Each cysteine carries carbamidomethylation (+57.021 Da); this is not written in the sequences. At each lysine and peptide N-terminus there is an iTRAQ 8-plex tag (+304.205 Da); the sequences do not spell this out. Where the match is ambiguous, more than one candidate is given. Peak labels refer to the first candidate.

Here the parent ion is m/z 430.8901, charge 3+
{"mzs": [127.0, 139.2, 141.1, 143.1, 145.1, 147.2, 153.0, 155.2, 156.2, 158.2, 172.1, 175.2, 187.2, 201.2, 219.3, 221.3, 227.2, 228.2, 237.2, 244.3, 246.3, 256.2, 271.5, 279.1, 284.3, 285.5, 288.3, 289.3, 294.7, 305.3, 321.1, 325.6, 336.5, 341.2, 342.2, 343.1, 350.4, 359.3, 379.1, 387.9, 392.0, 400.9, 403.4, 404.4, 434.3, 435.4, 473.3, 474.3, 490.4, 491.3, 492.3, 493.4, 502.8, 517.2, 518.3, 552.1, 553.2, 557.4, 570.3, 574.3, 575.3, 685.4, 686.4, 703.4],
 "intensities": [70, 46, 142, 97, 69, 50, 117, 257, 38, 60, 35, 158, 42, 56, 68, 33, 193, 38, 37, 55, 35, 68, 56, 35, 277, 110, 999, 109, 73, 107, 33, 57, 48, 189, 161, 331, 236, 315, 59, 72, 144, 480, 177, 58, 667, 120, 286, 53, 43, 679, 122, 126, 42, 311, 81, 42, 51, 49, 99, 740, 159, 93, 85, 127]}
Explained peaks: 288.3: y2, 574.3: y5, 491.3: b2, 434.3: b1, 400.9: y7(2+), 359.3: b4(2+), 517.2: y4, 473.3: b2-18, 350.4: b4-18(2+), 403.4: y3, 575.3: y5 iso1, 175.2: y1, 703.4: y6, 493.4: b7-18(2+), 492.3: b2 iso1, 435.4: b1 iso1, 570.3: b3-18, 685.4: y6-18, 518.3: y4 iso1, 158.2: y1-17, 404.4: y3 iso1, 474.3: b2-18 iso1, 557.4: y5-17
Sequence: EGPEGNDIR
Confidence: very high
PTMs: only the fixed ones | Calculated monoisotopic mass: 1289.6518 Da | Mass error: -2.6 ppm | Share of listed intensity explained: 63%

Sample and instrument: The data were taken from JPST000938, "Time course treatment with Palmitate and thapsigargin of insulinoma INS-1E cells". The sample material stems from Rattus rattus. Recorded for this sample: material: INS-1E insulinoma cells; strain: INS-1E. Cleaved with trypsin. The peptide ions were fragmented by CID; the mass spectrometer was LTQ Orbitrap Velos. Fragment tolerance: 0.5 m/z.